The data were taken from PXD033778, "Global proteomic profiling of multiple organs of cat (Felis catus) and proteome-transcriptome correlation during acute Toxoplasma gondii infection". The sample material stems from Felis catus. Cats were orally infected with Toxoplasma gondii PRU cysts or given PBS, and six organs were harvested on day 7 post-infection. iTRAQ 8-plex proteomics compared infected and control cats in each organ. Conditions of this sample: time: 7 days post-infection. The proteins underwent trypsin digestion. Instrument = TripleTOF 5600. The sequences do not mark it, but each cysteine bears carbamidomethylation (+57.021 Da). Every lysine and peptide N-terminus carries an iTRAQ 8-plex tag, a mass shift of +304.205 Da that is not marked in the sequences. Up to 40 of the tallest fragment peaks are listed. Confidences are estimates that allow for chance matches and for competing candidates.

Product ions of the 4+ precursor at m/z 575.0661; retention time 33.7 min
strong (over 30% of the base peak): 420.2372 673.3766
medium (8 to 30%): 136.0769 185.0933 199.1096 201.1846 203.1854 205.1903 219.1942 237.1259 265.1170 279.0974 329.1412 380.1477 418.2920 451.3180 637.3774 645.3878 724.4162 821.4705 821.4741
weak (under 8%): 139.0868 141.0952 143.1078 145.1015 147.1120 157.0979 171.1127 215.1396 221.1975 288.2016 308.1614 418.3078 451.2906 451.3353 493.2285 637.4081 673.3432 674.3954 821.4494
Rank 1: DPGVITYDLPTPSGEK, high, 90%
PTMs: only the fixed ones
Formula: C89[13C]14H165N23[15N]2O33
Calculated mass: 2296.2412 Da
Precursor mass error: -2.6 ppm
Backbone bonds with an ion: 6 of 15
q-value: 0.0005
Measured neutral mass: 2296.235 Da
Order not fixed by the main ion series: P2-V4, I5-T11, G14-E15
Assignments:
ion	m/z
y1+	451.3180
y3+	637.3774
y4+	724.4162
y5+	821.4705
b1+	420.2372
b4+	673.3766
a4+	645.3878
internal GV	157.0979
internal PS	185.0933
internal IT	215.1396
internal TY	265.1170
internal YD	279.0974
internal ITYD	493.2285
imm(Y)	136.0769